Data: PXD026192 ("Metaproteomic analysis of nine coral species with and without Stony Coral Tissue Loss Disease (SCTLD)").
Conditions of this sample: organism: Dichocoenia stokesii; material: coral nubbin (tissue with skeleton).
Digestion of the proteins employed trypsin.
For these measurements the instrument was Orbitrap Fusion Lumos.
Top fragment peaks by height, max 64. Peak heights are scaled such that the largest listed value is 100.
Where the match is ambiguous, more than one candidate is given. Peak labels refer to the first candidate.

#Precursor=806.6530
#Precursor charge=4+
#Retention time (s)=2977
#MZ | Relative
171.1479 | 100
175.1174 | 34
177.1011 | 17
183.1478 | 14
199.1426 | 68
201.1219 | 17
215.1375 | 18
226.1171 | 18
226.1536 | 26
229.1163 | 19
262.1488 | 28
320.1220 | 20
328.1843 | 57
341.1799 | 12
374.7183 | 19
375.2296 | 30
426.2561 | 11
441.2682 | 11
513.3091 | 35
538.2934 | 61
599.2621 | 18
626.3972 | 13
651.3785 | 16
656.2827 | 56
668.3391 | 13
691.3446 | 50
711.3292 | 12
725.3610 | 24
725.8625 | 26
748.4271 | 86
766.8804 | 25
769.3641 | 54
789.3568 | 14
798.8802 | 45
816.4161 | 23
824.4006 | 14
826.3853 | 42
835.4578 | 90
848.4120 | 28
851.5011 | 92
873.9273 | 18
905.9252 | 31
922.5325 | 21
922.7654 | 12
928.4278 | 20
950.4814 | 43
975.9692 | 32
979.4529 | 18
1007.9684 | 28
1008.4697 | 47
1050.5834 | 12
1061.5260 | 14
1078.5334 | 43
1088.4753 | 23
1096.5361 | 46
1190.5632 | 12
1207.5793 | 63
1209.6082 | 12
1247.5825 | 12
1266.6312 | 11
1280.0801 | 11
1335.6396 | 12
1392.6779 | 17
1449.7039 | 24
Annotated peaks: y1 (175.1174), y2 (262.1488), y3 (375.2296), y4 (538.2934), y5 (651.3785), y6 (748.4271), y6²⁺ (374.7183), y7 (835.4578), y8 (950.4814), y9 (1078.5334), y10 (1207.5793), y25³⁺ (928.4278), b2 (199.1426), b3 (328.1843), b4 (441.2682), y9-NH3 (1061.5260), y10-NH3 (1190.5632), a2 (171.1479)
Top candidate: VVELPKTDEGLGFNVM[Oxidation]GGR[Deamidated]EQN[Deamidated]SPIYISR [0.70]; alternatively VVELPKTDEGLGFN[Deamidated]VM[Oxidation]GGREQN[Deamidated]SPIYISR [0.15]
The site of the modification is ambiguous.
Neutral mass: 3222.583 Da